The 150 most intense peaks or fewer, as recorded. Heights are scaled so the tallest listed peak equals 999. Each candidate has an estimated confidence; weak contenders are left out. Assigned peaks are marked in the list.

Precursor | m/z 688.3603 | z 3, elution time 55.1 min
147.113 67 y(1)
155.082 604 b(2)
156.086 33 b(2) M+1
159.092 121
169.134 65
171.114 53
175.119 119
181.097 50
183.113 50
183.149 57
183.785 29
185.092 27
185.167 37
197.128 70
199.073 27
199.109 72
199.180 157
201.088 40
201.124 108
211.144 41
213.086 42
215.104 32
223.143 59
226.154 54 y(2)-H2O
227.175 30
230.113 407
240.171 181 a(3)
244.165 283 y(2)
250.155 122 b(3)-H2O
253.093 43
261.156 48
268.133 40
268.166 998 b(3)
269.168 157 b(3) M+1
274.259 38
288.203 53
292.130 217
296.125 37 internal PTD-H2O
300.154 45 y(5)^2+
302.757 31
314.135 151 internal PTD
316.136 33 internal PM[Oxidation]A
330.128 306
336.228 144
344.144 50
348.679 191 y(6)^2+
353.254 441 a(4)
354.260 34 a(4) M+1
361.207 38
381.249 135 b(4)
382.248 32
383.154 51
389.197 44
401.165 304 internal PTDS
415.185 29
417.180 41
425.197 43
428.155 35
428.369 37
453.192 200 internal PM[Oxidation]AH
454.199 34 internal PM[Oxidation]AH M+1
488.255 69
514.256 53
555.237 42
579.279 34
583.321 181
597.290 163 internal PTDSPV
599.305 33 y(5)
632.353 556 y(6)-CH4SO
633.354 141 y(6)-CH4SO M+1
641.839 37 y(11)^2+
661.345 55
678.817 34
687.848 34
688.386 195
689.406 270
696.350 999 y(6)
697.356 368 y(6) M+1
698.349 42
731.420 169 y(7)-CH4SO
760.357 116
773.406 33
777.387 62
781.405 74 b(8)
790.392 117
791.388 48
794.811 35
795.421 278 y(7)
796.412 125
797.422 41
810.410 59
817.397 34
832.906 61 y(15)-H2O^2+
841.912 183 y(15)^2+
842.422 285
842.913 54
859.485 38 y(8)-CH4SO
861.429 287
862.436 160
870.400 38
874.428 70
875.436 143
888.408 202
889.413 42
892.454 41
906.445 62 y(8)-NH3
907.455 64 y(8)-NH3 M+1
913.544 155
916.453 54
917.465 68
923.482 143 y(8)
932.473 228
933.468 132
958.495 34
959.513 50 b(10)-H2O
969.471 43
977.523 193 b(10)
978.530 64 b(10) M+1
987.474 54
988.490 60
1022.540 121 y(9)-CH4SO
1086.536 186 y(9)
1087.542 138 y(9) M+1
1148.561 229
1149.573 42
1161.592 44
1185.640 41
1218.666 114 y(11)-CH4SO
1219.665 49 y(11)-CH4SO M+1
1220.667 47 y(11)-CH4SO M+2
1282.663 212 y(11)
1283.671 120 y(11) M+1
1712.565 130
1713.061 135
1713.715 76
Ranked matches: {"GPLLPTDSPVYQVPM[Oxidation]AHPK": 0.99}
Formula: C94H147N23O27S; Monoisotopic mass: 2062.0557 Da; Mass error: +1.6 ppm; Share of listed intensity explained: 54%; Protein's organism: Drosophila melanogaster; Order taken from the database: G1-P2, P5-S8, P9-V10, M15-H17

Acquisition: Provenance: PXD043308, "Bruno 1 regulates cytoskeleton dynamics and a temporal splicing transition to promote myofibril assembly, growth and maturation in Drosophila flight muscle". The sample was sourced from Drosophila melanogaster. Sample conditions: material: flight muscle. The proteins had been digested by trypsin. Note that the data were acquired on Q Exactive HF with HCD fragmentation.